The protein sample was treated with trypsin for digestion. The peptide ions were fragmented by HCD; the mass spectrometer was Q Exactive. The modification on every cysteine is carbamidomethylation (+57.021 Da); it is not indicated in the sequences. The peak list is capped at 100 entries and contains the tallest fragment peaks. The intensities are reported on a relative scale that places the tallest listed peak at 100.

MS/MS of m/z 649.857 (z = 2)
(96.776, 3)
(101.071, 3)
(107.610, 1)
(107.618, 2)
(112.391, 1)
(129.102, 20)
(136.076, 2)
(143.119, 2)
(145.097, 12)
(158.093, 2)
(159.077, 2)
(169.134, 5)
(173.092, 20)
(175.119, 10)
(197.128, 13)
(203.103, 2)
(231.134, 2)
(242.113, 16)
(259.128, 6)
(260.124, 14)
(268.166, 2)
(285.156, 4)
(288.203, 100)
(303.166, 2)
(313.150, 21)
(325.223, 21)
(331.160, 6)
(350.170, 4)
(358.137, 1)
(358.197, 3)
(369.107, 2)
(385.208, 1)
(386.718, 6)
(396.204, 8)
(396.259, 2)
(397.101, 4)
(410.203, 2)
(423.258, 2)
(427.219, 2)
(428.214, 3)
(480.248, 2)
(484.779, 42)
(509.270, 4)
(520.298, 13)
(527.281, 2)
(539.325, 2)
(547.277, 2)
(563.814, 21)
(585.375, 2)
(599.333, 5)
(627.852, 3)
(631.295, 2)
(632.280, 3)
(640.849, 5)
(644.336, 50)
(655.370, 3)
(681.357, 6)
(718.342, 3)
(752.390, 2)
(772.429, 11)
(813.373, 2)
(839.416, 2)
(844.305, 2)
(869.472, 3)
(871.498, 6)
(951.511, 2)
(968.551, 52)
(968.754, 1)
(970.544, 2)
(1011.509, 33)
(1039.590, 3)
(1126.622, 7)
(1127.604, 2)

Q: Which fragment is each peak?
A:
y(1) +R	175.119
y(2) +L	288.203
y(6)	644.336
y(7) +K	772.429
y(7)²⁺	386.718
y(8) +V	871.498
y(9) +P	968.551
y(9)²⁺	484.779
y(10) +A	1039.590
y(10)²⁺	520.298
y(11) +S	1126.622
y(11)²⁺	563.814
y(12)²⁺ +A	599.333
b(2) +TA	173.092
b(3) +S	260.124
b(4) +A	331.160
b(5) +P	428.214
b(6) +V	527.281
b(7) +K	655.370
b(11)	1011.509
y(1)-NH3	158.093
b(3)-H2O	242.113
b(4)-H2O	313.150
b(5)-H2O	410.203
b(6)-H2O	509.270
a(2)	145.097
a(4)	303.166
precursor-H2O²⁺	640.849
int(AS)	159.077
int(PV-CO)	169.134
int(PV)	197.128
int(APV)	268.166
int(PVK)	325.223
int(APVK)	396.259

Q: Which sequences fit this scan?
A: TASAPVKPGSDLR (99%)

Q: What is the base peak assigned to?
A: m/z 288.203 = y(2); the last 2 residues (LR), charge 1+.